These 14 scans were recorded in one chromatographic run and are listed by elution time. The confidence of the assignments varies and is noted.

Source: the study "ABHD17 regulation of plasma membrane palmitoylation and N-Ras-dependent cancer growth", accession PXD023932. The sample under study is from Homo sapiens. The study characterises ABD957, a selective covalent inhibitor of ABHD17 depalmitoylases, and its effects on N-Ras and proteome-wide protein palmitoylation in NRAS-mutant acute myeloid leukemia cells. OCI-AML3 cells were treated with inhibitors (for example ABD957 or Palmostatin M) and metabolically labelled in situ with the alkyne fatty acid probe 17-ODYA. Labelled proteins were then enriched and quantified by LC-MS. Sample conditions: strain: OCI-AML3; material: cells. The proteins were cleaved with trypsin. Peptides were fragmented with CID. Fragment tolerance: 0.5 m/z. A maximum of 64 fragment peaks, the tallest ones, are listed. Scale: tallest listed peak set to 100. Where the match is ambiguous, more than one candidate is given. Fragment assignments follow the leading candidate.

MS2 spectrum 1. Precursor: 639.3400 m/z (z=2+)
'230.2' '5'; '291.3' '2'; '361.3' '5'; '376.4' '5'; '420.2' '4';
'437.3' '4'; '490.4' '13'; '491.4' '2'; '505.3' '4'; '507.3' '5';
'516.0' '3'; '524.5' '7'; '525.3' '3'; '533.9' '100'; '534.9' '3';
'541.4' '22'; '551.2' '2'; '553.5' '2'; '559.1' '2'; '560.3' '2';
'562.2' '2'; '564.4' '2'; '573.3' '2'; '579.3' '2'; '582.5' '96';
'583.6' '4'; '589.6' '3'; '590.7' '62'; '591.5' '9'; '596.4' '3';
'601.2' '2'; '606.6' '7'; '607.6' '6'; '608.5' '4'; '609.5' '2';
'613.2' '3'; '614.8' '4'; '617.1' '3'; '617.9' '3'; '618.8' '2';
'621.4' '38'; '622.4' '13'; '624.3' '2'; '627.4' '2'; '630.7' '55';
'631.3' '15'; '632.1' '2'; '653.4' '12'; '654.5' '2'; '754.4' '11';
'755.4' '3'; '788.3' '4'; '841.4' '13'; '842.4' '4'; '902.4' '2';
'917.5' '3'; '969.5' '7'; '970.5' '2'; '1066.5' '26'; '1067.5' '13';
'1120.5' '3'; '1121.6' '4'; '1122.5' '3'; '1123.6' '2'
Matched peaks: b3-H2O 291.3 | y1 376.4 | b5-NH3 420.2 | b5 437.3 | y2 490.4 | y2 isotope 491.4 | b6-NH3 507.3 | y8++ 533.9 | y9++ 582.5 | prec-H2O++ 630.7 | y3 653.4 | y3 isotope 654.5 | y4 754.4 | y4 isotope 755.4 | b8 788.3 | y5 841.4 | y5 isotope 842.4 | b9 902.4 | y7 969.5 | y7 isotope 970.5 | y8 1066.5 | y8 isotope 1067.5
Likeliest peptide: NPPGASTYNK[+229.1629]
Posterior probability: 99%
Other candidates: none in contention
Molecular formula: C53[13C]4H89N14[15N]O18 | Share of listed intensity explained: 59% | Source protein: Heterogeneous nuclear ribonucleoprotein U-like protein 1 (HNRNPUL1, Q9BUJ2) | Organism: Homo sapiens

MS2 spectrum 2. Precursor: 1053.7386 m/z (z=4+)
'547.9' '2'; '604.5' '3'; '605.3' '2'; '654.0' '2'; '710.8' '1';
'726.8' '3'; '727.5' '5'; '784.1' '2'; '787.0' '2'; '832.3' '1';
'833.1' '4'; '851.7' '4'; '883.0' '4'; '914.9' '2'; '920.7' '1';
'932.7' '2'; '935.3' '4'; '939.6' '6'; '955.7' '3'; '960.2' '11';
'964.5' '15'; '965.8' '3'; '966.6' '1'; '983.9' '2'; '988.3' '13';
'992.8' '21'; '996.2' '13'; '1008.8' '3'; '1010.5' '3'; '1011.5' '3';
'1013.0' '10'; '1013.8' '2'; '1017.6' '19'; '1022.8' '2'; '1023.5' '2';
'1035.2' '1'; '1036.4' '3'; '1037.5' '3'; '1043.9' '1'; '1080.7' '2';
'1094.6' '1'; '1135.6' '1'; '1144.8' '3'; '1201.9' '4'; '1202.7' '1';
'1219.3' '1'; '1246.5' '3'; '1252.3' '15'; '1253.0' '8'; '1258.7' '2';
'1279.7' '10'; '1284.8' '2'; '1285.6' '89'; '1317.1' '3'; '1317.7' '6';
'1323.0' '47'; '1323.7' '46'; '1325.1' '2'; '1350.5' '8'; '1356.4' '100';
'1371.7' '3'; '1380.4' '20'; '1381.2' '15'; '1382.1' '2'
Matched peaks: b11++ 851.7 | b18++ 1201.9 | b20++ or b32+++ 1323.0 | b21++ 1380.4
Likeliest peptide: [+229.1629]-K[+229.1629]ESVSPENNEEGGNDNQDNENPGNTNC[+57.0215]HDVVLVQ at M+1
Posterior probability: 55%
Other candidates: none in contention

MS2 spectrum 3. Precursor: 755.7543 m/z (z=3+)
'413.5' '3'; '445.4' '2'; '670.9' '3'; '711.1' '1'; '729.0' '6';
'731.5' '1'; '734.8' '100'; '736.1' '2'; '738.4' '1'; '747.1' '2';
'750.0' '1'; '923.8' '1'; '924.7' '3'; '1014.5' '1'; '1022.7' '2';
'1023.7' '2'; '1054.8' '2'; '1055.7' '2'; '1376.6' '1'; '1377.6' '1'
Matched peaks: b10 1376.6 | b10 isotope 1377.6
Likeliest peptide: [+229.1629]-SLVNQQSFQDIK[+229.1629]PM[+15.9949]R
Posterior probability: 50%
Other candidates: none in contention

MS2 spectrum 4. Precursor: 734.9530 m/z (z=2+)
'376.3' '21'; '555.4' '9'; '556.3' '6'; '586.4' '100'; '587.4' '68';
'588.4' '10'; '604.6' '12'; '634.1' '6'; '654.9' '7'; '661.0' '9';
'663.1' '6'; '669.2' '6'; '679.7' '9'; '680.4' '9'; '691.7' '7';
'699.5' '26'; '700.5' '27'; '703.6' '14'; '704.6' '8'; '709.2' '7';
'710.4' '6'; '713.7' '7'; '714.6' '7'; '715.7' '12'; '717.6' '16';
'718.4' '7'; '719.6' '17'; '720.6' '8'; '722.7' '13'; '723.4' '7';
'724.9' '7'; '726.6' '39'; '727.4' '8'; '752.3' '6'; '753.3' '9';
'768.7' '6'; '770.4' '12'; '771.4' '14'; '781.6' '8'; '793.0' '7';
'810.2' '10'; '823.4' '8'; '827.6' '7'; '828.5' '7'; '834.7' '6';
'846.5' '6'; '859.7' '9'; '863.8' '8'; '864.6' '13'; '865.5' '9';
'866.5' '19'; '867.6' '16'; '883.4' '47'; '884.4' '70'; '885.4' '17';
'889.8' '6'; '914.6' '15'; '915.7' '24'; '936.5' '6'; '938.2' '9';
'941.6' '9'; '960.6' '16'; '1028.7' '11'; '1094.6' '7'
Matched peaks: y1 376.3 | b5 555.4 | y3 586.4 | y4 699.5 | b7-H2O 752.3 | b7-NH3 753.3 | b7 770.4 | y5 827.6 | b8-NH3 866.5 | b8 883.4 | y6 914.6
Likeliest peptide: AQEILSQLPIK[+229.1629]
Posterior probability: 99%
Other candidates: none in contention
Molecular formula: C64[13C]4H118N15[15N]O19 | Share of listed intensity explained: 29% | Source protein: Glutaredoxin-1 (GLRX, P35754) | Organism: Homo sapiens

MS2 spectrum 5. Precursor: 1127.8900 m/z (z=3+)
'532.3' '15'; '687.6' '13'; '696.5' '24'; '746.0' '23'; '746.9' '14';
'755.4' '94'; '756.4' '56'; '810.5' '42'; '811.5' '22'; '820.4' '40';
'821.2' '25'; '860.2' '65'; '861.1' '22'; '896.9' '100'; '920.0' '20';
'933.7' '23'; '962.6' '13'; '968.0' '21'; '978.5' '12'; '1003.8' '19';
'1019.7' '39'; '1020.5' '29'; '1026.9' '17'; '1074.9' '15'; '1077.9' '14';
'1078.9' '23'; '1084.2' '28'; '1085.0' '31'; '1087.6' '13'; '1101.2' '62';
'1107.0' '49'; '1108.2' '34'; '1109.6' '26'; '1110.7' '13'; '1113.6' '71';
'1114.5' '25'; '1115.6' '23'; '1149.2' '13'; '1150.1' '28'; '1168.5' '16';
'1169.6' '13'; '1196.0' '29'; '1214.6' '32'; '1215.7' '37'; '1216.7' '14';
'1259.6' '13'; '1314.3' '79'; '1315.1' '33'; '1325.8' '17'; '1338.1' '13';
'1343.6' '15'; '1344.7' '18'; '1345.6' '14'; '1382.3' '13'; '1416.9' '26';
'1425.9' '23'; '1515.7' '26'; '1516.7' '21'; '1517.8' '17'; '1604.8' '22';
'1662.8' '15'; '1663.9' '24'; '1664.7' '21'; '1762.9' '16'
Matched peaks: y4 532.3 | b11++ 696.5 | b12++ 746.0 | b5 755.4 | b5 isotope 756.4 | b13++ 810.5 | b14++ 860.2 | b15++ 933.7 | b17++ 1019.7 | b18++ 1084.2 | y10 1215.7 | y10 isotope 1216.7 | y23++ 1314.3 | b22++ 1325.8 | y11 1344.7 | y11 isotope 1345.6 | b23++ 1382.3 | b24-H2O++ 1416.9 | b24++ 1425.9 | y14 1663.9 | y14 isotope 1664.7 | y15 1762.9
Likeliest peptide: [+229.1629]-AEPLDPEADSHVEVFGDEPEQQ[+0.9840]LSPIFR
Posterior probability: 65%
Other candidates: [+229.1629]-AEPLDPEADSHVEVFGDEPEQ[+0.9840]QLSPIFR - 25%
Source protein: Neurensin-2 (NRSN2, Q9GZP1) | Organism: Homo sapiens

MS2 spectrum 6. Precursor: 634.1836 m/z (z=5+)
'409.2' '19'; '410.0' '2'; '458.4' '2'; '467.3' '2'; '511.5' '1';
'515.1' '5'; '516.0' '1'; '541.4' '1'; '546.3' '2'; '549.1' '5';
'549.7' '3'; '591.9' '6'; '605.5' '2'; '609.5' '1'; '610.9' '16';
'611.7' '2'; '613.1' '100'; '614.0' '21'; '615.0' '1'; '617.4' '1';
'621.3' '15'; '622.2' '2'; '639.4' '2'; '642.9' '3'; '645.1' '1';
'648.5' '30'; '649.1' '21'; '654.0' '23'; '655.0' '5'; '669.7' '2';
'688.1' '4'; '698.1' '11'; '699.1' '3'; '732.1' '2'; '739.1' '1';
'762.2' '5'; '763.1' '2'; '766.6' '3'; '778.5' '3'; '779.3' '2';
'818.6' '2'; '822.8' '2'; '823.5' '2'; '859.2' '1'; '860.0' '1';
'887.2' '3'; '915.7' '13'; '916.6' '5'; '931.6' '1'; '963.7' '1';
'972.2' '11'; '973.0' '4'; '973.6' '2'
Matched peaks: b14+++ 610.9 | y9++ 613.1 | y15+++ 621.3 | b15+++ 648.5 | b9++ 654.0 | y11++ 698.1 | y12++ 762.2 | b11++ 766.6 | b13++ 887.2 | y6 or b14++ 915.7 | b15++ 972.2
Likeliest peptide: NELHNLLDK[+229.1629]PQLQGIPVLVLGNK[+229.1629]R
Posterior probability: 90%
Other candidates: none in contention
Molecular formula: C137[13C]8H246N38[15N]2O38 | Share of listed intensity explained: 61%

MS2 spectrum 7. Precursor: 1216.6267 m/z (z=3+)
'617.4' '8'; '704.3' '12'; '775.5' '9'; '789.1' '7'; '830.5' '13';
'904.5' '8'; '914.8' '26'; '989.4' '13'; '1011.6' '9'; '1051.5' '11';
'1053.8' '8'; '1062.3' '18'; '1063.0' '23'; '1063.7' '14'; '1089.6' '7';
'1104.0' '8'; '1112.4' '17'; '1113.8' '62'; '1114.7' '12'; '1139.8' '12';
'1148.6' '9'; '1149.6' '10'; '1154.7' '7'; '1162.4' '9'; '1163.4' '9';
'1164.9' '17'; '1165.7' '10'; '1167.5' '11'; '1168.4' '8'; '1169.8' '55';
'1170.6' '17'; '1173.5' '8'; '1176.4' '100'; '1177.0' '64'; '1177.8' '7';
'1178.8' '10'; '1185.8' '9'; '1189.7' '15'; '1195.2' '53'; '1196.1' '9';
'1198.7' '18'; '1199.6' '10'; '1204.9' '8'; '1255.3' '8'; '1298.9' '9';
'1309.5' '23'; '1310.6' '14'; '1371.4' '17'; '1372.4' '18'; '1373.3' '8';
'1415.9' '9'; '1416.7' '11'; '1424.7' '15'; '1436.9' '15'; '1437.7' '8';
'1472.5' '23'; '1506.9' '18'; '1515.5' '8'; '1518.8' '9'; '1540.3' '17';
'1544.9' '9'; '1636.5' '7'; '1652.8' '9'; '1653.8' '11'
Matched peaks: y4 617.4 | y5 704.3 | y6 775.5 | b13++ 789.1 | y7 904.5 | b8 1011.6 | y8 1051.5 | b18++ 1063.0 | b19++ 1112.4 | b9 1148.6 | b20++ 1169.8 | b22++ 1255.3 | b23++ or b11-H2O 1298.9 | b24++ 1372.4 | y25++ 1416.7 | y12 1424.7 | b25++ 1436.9 | b26++ 1472.5 | b30++ 1636.5 | y14 1652.8 | y14 isotope 1653.8
Likeliest peptide: [+229.1629]-LVSQTGPVHAPIFTMSVEVDGNSFEASGPSK[+229.1629] at M+1
Posterior probability: 25%
Other candidates: [+229.1629]-LVSQ[+0.9840]TGPVHAPIFTMSVEVDGNSFEASGPSK[+229.1629] - 25%; [+229.1629]-LVSQTGPVHAPIFTMSVEVDGN[+0.9840]SFEASGPSK[+229.1629] - 10%

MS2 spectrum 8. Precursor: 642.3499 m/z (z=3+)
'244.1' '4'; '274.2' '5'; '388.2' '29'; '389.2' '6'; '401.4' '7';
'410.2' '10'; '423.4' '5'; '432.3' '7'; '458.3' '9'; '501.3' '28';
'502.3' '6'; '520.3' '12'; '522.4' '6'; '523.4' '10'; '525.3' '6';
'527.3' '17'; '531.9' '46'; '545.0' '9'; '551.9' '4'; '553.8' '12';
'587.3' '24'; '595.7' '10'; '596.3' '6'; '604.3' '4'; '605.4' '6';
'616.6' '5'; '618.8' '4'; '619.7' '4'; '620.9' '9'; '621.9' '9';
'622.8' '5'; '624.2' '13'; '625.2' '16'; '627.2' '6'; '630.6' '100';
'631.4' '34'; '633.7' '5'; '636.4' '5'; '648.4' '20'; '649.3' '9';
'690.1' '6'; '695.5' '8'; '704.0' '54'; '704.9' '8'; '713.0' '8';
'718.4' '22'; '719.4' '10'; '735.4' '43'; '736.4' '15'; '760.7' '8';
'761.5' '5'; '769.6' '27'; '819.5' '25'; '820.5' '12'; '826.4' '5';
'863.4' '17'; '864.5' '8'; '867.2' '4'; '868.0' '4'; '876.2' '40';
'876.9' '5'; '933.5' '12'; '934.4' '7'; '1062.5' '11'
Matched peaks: y2 274.2 | y3 388.2 | y3 isotope 389.2 | b5++ 410.2 | y7++ 432.3 | y4 501.3 | y4 isotope 502.3 | b7++ 531.9 | y9-H2O++ 545.0 | y9++ 553.8 | y10++ 604.3 | b3 605.4 | b9-H2O++ 630.6 | y5 648.4 | y5 isotope 649.3 | b10-H2O++ 704.0 | b10++ 713.0 | b4 or y12++ 718.4 | y6 735.4 | y6 isotope 736.4 | b11++ 769.6 | b5 819.5 | b5 isotope 820.5 | b12++ 826.4 | y7 863.4 | y7 isotope 864.5 | b13++ 876.2 | b6 933.5 | b6 isotope 934.4 | b7 1062.5
Likeliest peptide: [+229.1629]-LFDLTNEQSFLNVR
Posterior probability: 99%
Other candidates: none in contention
Molecular formula: C84[13C]4H138N21[15N]O26 | Share of listed intensity explained: 67% | Source protein: Ras-related protein Rab-27A (RAB27A, P51159) | Organism: Homo sapiens

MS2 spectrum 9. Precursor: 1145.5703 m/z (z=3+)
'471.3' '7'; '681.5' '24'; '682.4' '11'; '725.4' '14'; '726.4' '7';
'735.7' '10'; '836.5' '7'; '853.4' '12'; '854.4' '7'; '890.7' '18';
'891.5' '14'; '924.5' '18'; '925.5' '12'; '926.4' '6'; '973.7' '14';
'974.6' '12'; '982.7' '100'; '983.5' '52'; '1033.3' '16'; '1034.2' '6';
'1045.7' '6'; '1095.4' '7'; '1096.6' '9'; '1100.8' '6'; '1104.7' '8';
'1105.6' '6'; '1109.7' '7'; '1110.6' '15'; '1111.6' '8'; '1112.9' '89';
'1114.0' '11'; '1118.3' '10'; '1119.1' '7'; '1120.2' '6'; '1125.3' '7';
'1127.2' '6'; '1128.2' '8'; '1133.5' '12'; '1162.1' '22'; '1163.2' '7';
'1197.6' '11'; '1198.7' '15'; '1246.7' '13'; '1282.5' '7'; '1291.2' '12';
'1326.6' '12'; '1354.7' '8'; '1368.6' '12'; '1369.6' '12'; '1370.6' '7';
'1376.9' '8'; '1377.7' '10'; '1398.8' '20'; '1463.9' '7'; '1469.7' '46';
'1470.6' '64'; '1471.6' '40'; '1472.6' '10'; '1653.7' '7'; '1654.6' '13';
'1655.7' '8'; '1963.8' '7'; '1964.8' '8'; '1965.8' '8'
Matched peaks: b2 471.3 | b4 681.5 | b4 isotope 682.4 | y4 725.4 | y4 isotope 726.4 | y5-NH3 836.5 | y5 853.4 | y5 isotope 854.4 | y13++ 890.7 | y6 924.5 | y6 isotope 925.5 | y15-H2O++ 973.7 | y15++ 982.7 | y16++ 1033.3 | y7 1110.6 | y7 isotope 1111.6 | y8 1197.6 | y23-H2O++ 1368.6 | y23++ 1377.7 | b25-H2O++ 1463.9 | y15 1963.8 | y15 isotope 1964.8
Likeliest peptide: [+229.1629]-LQPLPSCEVCATPSPEEVQSWAQSFDK[+229.1629]
Posterior probability: 90%
Other candidates: none in contention
Molecular formula: C146[13C]8H238N34[15N]2O48S2 | Share of listed intensity explained: 35% | Source protein: Regulator of G-protein signaling 19 (RGS19, P49795) | Organism: Homo sapiens

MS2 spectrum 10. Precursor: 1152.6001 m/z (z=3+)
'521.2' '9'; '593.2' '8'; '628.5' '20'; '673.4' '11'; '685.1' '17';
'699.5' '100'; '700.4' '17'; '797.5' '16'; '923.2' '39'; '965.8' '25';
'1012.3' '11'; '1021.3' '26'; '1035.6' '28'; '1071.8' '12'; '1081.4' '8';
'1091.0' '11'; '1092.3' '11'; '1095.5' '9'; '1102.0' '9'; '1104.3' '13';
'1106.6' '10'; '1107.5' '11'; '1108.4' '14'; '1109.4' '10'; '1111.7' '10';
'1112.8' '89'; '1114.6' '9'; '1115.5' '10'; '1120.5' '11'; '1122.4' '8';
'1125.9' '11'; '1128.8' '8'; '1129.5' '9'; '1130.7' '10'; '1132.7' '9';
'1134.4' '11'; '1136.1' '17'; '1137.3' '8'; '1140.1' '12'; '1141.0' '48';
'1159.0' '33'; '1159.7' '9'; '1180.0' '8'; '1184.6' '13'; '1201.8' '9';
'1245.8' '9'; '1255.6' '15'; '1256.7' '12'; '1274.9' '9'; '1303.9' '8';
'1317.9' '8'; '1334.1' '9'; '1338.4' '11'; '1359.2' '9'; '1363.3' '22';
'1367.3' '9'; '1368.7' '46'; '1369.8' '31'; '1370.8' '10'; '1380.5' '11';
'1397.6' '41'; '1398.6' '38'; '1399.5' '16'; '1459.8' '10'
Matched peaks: y4 521.2 | b14++ 923.2 | b16++ 1021.3 | b8 1184.6 | b9 1255.6 | b9 isotope 1256.7 | b22++ 1367.3 | b10 1368.7 | b10 isotope 1369.8
Likeliest peptide: [+229.1629]-WIDTQVVLALPYDTPVPGYM[+15.9949]NNTVNTMR at M+2
Posterior probability: 15%
Other candidates: [+229.1629]-WIDTQVVLALPYDTPVPGYM[+15.9949]NN[+0.9840]TVNTMR at M+1 - 15%; [+229.1629]-WIDTQVVLALPYDTPVPGYMNNTVNTM[+15.9949]R at M+2 - 10%; [+229.1629]-WIDTQVVLALPYDTPVPGYM[+15.9949]N[+0.9840]NTVNTMR at M+1 - 10%

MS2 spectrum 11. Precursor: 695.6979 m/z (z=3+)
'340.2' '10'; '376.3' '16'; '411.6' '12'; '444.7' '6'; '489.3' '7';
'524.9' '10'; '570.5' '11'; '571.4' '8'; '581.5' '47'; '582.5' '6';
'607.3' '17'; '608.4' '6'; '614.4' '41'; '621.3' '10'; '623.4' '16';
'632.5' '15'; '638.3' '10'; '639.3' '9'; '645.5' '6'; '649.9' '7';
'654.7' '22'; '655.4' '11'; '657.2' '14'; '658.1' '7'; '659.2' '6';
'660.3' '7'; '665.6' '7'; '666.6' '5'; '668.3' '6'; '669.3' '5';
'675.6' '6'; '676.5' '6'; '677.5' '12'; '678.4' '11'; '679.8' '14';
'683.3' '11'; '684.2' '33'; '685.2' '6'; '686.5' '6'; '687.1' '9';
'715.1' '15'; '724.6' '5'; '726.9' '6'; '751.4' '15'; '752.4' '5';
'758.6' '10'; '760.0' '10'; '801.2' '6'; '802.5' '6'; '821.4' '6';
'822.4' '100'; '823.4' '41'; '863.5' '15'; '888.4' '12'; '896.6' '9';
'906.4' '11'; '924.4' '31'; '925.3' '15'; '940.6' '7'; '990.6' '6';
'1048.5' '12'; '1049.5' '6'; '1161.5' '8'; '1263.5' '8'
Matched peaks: b4++ 376.3 | b7++ 524.9 | b8++ 581.5 | b3 638.3 | y6 657.2 | y6 isotope 658.1 | b11++ 715.1 | b4 751.4 | b4 isotope 752.4 | b12++ 758.6 | b5 822.4 | b5 isotope 823.4 | b14++ 896.6 | y9-H2O 906.4 | y9 924.4 | y9 isotope 925.3 | b16++ 990.6 | b7 1048.5 | b7 isotope 1049.5 | b8 1161.5 | y12 1263.5
Likeliest peptide: [+229.1629]-FNFLAPELPAVSEFSTS
Posterior probability: 90%
Other candidates: none in contention
Molecular formula: C95[13C]4H146N19[15N]O29 | Share of listed intensity explained: 47% | Source protein: Trifunctional enzyme subunit beta, mitochondrial (HADHB, P55084) | Organism: Homo sapiens

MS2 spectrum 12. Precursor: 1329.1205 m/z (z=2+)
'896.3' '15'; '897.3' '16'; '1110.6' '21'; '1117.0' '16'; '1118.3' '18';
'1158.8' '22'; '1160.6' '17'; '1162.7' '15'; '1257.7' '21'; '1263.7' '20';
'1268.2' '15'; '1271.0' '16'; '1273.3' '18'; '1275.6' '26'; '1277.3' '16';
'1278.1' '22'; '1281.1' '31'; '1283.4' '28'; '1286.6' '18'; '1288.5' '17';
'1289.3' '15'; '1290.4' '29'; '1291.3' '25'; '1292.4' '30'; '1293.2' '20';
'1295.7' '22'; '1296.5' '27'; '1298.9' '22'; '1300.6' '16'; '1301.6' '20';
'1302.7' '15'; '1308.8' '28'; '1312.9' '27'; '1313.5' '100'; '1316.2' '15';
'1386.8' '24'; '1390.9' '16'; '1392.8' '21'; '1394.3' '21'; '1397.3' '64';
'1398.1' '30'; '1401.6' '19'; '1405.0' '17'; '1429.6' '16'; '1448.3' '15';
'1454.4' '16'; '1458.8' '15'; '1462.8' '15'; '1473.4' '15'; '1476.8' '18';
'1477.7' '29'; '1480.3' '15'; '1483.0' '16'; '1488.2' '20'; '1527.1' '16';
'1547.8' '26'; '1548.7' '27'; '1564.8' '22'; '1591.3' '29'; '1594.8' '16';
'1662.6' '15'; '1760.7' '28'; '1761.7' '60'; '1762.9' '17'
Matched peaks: -
Likeliest peptide: no peptide assigned

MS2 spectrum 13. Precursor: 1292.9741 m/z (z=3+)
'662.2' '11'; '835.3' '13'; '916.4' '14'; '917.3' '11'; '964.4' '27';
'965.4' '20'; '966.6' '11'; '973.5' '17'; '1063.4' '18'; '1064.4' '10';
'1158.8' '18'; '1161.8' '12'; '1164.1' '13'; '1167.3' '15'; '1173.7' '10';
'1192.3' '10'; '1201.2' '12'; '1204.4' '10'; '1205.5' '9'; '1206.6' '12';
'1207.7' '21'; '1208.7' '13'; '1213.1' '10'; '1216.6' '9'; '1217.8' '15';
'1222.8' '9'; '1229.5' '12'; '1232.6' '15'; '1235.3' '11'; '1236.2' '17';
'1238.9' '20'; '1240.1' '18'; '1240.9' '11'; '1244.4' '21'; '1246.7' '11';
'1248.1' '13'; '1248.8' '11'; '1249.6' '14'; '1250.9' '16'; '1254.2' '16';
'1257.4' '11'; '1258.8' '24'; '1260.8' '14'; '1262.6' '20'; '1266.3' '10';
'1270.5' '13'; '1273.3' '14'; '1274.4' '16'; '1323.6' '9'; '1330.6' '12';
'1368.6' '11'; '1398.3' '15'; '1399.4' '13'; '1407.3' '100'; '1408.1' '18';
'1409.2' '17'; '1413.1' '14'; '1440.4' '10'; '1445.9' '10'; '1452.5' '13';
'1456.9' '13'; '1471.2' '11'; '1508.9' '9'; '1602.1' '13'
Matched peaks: y5 835.3 | b6 916.4 | y6 964.4 | y6 isotope 965.4 | b7 973.5 | y7 1063.4 | y7 isotope 1064.4 | b19++ 1201.2 | b9 1216.6
Likeliest peptide: [+229.1629]-QMGQEIGNELDEQNEIIDDLANLVENTDEK[+229.1629] at M+2
Posterior probability: 55%
Other candidates: none in contention

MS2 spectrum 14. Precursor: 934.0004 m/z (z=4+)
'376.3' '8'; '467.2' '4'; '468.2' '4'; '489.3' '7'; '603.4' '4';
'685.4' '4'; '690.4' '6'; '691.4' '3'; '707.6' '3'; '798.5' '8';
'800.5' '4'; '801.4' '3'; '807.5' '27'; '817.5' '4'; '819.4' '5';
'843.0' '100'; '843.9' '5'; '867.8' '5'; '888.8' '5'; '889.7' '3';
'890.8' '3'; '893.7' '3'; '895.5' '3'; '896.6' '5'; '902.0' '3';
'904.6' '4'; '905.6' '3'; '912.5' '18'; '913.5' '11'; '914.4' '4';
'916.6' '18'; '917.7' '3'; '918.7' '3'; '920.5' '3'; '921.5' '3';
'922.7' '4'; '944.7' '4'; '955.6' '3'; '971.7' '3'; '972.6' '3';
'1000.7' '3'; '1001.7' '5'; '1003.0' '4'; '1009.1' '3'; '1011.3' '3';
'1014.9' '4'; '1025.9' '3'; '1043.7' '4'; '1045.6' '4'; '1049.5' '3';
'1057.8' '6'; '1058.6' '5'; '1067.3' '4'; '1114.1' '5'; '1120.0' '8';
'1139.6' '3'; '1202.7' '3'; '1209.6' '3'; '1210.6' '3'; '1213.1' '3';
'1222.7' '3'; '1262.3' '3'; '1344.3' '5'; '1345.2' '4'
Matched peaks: y1 376.3 | y2 489.3 | y3 603.4 | b4 685.4 | y4 690.4 | y4 isotope 691.4 | b5 798.5 | y5 819.4 | b6-NH3 895.5 | b6 912.5 | b6 isotope 913.5 | y16++ 1003.0 | y7 1045.6 | b9 1209.6 | y20++ 1262.3
Likeliest peptide: [+229.1629]-AVWVLNPEAGM[+15.9949]WQC[+57.0215]LLSDSGQVLLESNIK[+229.1629] at M+1
Posterior probability: 90%
Other candidates: [+229.1629]-AVWVLN[+0.9840]PEAGM[+15.9949]WQC[+57.0215]LLSDSGQVLLESNIK[+229.1629] - 10%
The extra dalton could be deamidation or an isotope peak.
Molecular formula: C161[13C]8H269N39[15N]2O49S2 | Share of listed intensity explained: 23% | Source protein: T-cell surface glycoprotein CD4 (CD4, P01730) | Organism: Homo sapiens